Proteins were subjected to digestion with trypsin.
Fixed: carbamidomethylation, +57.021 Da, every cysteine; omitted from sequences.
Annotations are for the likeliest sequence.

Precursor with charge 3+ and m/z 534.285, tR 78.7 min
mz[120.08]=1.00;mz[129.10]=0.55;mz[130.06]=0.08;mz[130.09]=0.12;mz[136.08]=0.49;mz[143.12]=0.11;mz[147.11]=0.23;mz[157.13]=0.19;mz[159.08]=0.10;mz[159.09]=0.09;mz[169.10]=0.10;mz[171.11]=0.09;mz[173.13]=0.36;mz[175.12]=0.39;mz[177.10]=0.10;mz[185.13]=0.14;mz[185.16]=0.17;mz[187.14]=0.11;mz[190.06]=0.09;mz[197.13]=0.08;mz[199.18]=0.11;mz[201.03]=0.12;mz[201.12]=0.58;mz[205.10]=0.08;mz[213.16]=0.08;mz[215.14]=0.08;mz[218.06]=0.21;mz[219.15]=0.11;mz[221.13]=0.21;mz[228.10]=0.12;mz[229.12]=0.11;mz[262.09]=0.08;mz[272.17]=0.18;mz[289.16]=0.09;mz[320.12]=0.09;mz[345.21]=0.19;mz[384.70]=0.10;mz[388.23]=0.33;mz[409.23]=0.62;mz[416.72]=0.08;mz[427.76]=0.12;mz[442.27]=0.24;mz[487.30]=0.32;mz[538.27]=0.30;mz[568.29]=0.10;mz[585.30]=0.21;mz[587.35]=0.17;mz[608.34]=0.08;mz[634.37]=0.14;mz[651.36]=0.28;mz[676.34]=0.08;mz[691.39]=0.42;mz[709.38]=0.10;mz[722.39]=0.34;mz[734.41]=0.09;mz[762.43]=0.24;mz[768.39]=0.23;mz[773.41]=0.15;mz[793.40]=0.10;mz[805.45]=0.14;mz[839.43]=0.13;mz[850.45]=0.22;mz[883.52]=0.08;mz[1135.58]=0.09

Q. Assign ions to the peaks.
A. 175.12 = y1; 289.16 = y2; 388.23 = y3; 487.30 = y4; 634.37 = y5; 691.39 = y6; 762.43 = y7; 768.39 = b7; 839.43 = b8; 171.11 = a2; 120.08 = imm. F

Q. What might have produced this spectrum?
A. TPVQVNEAAGFVVNR
Confidence: almost certain